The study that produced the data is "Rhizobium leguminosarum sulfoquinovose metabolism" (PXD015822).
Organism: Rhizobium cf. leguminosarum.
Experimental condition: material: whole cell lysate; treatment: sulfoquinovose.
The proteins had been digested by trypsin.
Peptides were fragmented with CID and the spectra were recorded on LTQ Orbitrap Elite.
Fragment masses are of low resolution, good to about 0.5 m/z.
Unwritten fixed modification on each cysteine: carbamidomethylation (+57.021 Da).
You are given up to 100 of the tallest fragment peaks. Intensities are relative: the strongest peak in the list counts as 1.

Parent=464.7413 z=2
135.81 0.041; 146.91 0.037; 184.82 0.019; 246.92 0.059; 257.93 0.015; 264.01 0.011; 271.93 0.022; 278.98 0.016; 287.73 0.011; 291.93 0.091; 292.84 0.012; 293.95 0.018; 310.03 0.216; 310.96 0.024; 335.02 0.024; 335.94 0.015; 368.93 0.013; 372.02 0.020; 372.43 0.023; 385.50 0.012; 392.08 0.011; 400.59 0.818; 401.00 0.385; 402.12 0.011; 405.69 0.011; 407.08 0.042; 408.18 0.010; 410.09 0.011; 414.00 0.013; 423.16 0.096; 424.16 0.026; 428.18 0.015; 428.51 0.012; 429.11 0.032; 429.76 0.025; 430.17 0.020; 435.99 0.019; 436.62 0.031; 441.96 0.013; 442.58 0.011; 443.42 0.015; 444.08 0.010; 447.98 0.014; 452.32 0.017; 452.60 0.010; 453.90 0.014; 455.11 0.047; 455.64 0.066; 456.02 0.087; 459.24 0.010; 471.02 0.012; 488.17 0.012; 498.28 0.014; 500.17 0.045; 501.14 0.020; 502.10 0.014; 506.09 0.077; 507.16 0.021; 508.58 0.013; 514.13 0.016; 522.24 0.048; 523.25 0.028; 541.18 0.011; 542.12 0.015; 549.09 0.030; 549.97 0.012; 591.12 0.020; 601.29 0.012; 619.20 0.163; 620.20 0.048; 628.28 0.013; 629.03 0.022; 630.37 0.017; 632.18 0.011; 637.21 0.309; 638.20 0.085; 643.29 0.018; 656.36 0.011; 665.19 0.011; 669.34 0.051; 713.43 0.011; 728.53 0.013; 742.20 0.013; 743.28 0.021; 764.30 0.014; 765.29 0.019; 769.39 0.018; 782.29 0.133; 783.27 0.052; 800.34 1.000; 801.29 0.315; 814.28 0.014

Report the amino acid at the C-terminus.
K (lysine).

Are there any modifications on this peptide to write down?
Modifications to report: none.

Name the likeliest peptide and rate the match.
GAYDVLYK - 0.99

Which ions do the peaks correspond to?
ion	m/z
y1	146.91
b3	291.93
y2	310.03
y6²⁺	400.59
b4	407.08
b4 iso1	408.18
y3	423.16
y3 iso1	424.16
precursor-H2O²⁺	455.64
b5	506.09
b5 iso1	507.16
y4	522.24
b6	619.20
y5	637.21
y5 iso1	638.20
b7	782.29
y6	800.34
y6 iso1	801.29